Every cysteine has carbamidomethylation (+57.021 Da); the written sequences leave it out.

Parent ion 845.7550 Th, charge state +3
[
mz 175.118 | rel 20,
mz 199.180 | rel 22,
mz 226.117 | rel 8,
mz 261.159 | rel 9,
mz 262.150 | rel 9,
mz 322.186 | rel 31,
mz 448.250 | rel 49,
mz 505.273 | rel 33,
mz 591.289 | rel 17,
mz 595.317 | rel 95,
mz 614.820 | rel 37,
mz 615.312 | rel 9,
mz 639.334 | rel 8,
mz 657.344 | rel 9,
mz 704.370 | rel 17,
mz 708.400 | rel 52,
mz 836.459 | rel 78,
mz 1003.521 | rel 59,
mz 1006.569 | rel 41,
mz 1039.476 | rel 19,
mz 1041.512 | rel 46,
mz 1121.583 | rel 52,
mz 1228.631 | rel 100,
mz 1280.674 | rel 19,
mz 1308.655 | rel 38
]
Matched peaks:
y1: 175.12
y2: 262.15
y4: 448.25
y5: 595.32
y6: 708.40
y7: 836.46
y9: 1006.57
y10: 1121.58
b6: 657.34
b6-H2O: 639.33
a2: 199.18
internal LF: 261.16
Call: IIEATEPEDESSLDGLQLFSVSR
Confidence in the match: fairly high
Formula: C109H175N27O42; Monoisotopic mass: 2534.2388 Da; Error: +1.7 ppm; Explained intensity: 51%; Bond coverage: 9 of 22; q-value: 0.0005; Protein match: Succinylglutamate desuccinylase (astE, Q88EI7); Measured neutral mass: 2534.243 Da

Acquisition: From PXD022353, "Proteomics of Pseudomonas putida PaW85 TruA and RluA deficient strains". The sample is from Pseudomonas putida KT2440. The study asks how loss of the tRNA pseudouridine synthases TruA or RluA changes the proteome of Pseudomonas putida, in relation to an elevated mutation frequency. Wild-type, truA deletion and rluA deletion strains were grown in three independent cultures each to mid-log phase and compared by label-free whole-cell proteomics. Sample details: strain: PaW85 (KT2440 isogenic); material: whole cells; genotype: wild type; medium: M9 glucose + casamino acids; time: mid-log phase. The digesting enzyme was trypsin. The data come from LTQ Orbitrap XL.